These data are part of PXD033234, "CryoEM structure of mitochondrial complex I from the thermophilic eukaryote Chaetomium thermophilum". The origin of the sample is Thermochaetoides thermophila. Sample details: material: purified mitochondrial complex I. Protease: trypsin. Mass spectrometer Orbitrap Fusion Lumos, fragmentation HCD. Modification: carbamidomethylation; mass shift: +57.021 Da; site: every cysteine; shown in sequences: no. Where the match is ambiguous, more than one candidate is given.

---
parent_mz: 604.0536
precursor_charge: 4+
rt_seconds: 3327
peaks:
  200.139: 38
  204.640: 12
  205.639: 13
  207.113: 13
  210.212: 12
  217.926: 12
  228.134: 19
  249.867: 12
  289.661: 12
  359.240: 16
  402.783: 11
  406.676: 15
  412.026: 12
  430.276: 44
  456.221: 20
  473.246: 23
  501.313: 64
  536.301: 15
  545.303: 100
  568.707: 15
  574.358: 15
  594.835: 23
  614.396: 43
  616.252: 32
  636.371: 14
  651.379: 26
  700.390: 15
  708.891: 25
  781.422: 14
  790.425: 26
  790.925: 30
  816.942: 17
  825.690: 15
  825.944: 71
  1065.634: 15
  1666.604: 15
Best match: unknown